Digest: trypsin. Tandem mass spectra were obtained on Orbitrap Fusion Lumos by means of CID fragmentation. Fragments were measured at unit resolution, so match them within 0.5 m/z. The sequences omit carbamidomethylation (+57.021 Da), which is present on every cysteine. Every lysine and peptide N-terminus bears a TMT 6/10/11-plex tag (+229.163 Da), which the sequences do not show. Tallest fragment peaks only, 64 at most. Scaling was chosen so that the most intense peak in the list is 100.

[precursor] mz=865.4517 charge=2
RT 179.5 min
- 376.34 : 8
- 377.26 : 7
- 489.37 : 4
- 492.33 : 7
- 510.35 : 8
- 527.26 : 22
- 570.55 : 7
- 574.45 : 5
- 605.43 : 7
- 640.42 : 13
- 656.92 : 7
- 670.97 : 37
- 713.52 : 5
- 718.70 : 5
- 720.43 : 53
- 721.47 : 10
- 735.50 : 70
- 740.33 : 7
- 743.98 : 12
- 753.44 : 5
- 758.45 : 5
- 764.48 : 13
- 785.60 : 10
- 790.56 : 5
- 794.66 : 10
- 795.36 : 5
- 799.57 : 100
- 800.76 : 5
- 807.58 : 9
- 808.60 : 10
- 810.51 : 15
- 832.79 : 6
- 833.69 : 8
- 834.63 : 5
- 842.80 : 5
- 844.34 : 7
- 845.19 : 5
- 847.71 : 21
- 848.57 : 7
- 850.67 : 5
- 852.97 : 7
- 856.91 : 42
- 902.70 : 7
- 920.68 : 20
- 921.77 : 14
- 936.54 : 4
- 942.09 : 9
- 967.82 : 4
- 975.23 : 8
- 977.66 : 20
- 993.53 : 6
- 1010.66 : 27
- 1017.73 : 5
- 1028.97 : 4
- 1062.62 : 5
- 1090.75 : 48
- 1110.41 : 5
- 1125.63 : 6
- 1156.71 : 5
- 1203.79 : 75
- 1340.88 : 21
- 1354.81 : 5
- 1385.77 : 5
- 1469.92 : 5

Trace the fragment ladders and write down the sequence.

The neutral mass of the precursor (m/z 865.4517, 2+) is 1728.889 Da.

y ions: C-terminus first, starting mass water plus a proton (19.018):
y(n) 527.26: +508.24 = an unassigned stretch
y(n) 640.42: +113.16 = L/I
y(n) 753.44: +113.02 = L/I
y(n) 810.51: +57.07 = G
y(n) 1010.66: +200.15 = a gap that fits A + E, or L/I + S, or T + V (order open)
y(n) 1125.63: +114.97 = D
y(n) 1385.77: +260.14 = a gap that fits E + M, or F + L/I, or L/I + M(+15.99), or P + Y (order open)
Spacing between the final y ion and MH+: 344.13 = D with the terminal +229.16

b ladder as read from the N-terminus, with a proton (1.007) as the base:
b2 492.33: +491.32 = a gap that fits D + F, or D + M(+15.99), or M + M, or V + Y, after taking off the terminal +229.16 (order open)
b3 605.43: +113.10 = L/I
b4 720.43: +115.00 = D
b5 807.58: +87.15 = S
b6 920.68: +113.10 = L/I
b7 977.66: +56.98 = G
b8 1090.75: +113.09 = L/I
b9 1203.79: +113.04 = L/I
b10 1340.88: +137.09 = H
b11 1469.92: +129.04 = E
Whole peptide (MH+, less water) minus the last b ion: 241.97 = a gap that fits E + L/I, or N + Q (order open)

Between the cleavages of b 492.33 and y 1385.77, by the precursor mass: 147.20 = F

The steps fix DFLDSLGLLHE<gap 241.97>, where a mass stands for residues that they leave open. Each L may be isoleucine.

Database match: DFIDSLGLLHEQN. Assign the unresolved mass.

QN weighs 242.102, for the gap of 241.97.
The whole peptide comes to 1728.889 Da, against 1728.889 measured.

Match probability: 99%
What each peak is:
  527.26 y4
  640.42 y5
  753.44 y6
  810.51 y7
  1010.66 y9
  1125.63 y10
  1385.77 y12
  492.33 b2
  605.43 b3
  720.43 b4
  807.58 b5
  920.68 b6
  977.66 b7
  1090.75 b8
  1203.79 b9
  1340.88 b10
  670.97 b10++
  1469.92 b11
  735.50 b11++
  799.57 b12++
  510.35 y4-NH3
  993.53 y9-NH3
  902.70 b6-H2O
  856.91 parent-H2O++
  721.47 b4 iso1
  921.77 b6 iso1